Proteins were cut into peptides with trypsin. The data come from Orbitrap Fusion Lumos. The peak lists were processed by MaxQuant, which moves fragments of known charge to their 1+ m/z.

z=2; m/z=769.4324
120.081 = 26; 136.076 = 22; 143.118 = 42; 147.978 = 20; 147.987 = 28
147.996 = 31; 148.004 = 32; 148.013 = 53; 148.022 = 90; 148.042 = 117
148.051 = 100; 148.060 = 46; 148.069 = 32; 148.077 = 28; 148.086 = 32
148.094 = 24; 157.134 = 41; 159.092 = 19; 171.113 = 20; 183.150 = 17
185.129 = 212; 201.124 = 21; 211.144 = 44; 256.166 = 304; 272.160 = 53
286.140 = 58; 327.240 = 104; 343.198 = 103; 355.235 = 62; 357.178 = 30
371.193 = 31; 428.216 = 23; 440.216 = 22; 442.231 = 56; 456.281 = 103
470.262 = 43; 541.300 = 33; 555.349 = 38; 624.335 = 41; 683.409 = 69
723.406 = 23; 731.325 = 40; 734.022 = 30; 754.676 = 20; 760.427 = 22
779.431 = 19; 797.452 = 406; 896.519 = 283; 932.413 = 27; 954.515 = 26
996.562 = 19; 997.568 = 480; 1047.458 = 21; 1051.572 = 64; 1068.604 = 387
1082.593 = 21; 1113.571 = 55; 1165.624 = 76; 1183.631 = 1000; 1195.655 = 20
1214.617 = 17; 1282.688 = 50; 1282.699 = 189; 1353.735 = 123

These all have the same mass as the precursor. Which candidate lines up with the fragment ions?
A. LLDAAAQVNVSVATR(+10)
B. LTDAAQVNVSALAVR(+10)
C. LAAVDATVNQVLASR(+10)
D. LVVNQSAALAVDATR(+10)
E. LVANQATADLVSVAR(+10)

LAAVDATVNQVLASR(+10), option C.

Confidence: firm
Fragment assignments: AV-CO internal 143.12 | a2 157.13 | AV internal 171.11 | b2 185.13 | TV internal 201.12 | b3 256.17 | y2 272.16 | AVD internal 286.14 | a4 327.24 | y3 343.20 | b4 355.24 | AAVD internal 357.18 | y4 456.28 | b5 470.26 | b6 541.30 | y5 555.35 | b7-H2O 624.34 | y6 683.41 | b8-H2O 723.41 | prec-H2O 2+ 760.43 | y7 797.45 | y8 896.52 | y9 997.57 | y10-NH3 1051.57 | y10 1068.60 | b11 1082.59 | y11-H2O 1165.62 | y11 1183.63 | y12 1282.70 | b14 1353.74